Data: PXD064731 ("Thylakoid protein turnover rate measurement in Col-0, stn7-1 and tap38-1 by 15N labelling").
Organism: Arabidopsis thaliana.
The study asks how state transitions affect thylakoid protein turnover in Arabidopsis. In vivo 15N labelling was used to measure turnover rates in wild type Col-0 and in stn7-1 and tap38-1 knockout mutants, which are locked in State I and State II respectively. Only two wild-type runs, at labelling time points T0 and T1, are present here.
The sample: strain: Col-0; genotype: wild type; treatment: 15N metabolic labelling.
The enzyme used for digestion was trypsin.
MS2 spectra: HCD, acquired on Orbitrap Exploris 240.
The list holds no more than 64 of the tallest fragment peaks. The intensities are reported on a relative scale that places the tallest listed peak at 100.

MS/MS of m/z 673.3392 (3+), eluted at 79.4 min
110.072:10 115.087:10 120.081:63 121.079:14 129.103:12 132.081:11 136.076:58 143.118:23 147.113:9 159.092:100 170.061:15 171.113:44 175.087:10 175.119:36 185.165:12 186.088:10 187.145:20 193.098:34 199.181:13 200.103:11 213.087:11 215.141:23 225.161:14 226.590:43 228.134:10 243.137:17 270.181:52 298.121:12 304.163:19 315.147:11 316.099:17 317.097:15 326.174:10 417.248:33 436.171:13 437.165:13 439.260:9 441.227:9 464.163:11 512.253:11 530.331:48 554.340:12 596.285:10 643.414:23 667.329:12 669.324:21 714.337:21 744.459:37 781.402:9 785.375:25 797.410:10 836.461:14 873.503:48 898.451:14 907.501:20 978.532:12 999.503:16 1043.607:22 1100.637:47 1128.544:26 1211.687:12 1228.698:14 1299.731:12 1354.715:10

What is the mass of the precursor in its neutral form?
The value is 2016.996 Da, the product of (m/z − 1.00728) and 3.

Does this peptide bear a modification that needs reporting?
Yes, it bears oxidation on W12.

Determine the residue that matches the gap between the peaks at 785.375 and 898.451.
With a residue mass of 113.084, leucine or isoleucine (L/I) matches the gap of 113.076.

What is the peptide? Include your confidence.
GYWQELIETLAW[+15.9949]AHER (prob. 0.90)

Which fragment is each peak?
mz,ion
110.072,immonium H
136.076,immonium Y
159.092,immonium W
175.119,y1
193.098,a2
304.163,y2
441.227,y3
512.253,y4
667.329,prec-18^3
714.337,y5
785.375,y6
797.410,y13-18^2
898.451,y7
999.503,y8
1128.544,y9
1354.715,y11

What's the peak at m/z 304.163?
The identity of the m/z 304.163 peak is y2: the last 2 residues (ER), charge 1+.

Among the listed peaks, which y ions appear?
y1, y2, y3, y4, y5, y6, y7, y8, y9 and y11.